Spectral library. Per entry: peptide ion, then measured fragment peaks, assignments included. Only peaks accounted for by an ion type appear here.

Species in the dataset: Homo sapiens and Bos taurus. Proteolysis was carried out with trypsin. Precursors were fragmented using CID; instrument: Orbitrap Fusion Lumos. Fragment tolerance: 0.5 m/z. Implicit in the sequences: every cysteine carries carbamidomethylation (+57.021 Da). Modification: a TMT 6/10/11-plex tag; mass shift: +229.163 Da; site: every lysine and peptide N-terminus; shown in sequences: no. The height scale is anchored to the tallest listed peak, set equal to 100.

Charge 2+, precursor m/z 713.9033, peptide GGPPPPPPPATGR
287.1 30 b1
316.2 29 a2
344.2 73 b2
441.2 42 b3
445.2 26 y9²⁺
510.3 27 a4
538.3 21 b4
542.2 27 y11²⁺
598.3 33 y6
607.3 52 a5
635.3 22 b5
678.3 28 y7-NH3
695.3 100 y7
704.8 48 prec-H2O²⁺
792.3 63 y8
793.3 20 y8+i
889.3 82 y9
890.4 40 y9+i
986.4 81 y10
987.4 28 y10+i
1083.4 66 y11
1084.4 43 y11+i
1140.4 25 y12
Chance of being right: 99%

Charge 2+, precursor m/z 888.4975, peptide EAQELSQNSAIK
376.3 87 y1
377.4 28 y1+i
430.1 25 b2
445.2 19 y6²⁺
472.2 23 y2-NH3
489.2 27 y2
558.3 25 b3
560.4 22 y3
647.4 25 y4
687.3 97 b4
761.4 33 y5
800.3 32 b5
870.4 100 b6-NH3
976.4 88 y7
977.4 33 y7+i
1218.5 19 y9
1400.6 58 b11
1417.6 24 y11
Chance of being right: 99%